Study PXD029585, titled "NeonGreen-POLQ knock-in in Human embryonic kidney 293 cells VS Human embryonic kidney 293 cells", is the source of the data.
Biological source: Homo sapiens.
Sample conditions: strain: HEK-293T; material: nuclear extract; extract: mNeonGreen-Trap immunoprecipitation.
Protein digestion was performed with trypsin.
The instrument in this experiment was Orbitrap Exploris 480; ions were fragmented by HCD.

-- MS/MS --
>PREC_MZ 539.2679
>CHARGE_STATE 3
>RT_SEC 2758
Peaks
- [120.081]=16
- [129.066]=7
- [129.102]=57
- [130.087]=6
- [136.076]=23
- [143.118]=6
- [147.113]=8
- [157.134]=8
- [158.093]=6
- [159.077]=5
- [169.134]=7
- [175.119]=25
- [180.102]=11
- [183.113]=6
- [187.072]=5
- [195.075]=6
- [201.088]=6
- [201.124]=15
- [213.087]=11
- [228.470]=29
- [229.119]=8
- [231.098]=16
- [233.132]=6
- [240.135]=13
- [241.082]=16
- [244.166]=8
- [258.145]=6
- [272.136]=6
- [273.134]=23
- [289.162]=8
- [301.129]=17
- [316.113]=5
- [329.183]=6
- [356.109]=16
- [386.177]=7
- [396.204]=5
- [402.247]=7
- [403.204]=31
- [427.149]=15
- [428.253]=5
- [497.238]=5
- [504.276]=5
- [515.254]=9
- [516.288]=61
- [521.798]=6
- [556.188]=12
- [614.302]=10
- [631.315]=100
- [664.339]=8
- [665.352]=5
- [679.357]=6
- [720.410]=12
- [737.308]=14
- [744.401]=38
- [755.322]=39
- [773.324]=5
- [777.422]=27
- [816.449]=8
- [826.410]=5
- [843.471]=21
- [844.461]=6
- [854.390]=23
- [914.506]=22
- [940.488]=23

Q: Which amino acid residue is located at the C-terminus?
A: Arginine, symbol R.

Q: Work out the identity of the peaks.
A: y5 = 631.315; y4 = 516.288; b7-H2O = 755.322; y6 = 744.401; y3 = 403.204; y1 = 175.119; b8-H2O = 854.390; y8 = 914.506; y7 = 843.471; a2 = 231.098; b3-H2O = 356.109; b2-H2O = 241.082; b4-H2O = 427.149; internal-ID-CO = 201.124; internal-EK-H2O = 240.135; b5-H2O = 556.188; y2 = 289.162; internal-ID = 229.119; y3-NH3 = 386.177; y12^2+ = 679.357; y9^2+ = 521.798; y2-NH3 = 272.136; y1-NH3 = 158.093; internal-EK = 258.145; internal-AEK = 329.183; internal-AE = 201.088; internal-DA = 187.072; internal-DA-CO = 159.077; internal-EDA = 316.113; b7 = 773.324; internal-EKAV = 428.253

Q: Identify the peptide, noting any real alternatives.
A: EEDAEKAVIDLNNR
Estimated probability: 99%

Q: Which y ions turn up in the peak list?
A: y1, y2, y3, y4, y5, y6, y7, y8, y9 and y12.

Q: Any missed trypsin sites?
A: The missed-cleavage count is 1, with no cut after K6.

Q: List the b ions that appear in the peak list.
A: b7.

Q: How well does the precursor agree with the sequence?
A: Referenced to the computed m/z of 539.2689, the error is -1.9 ppm.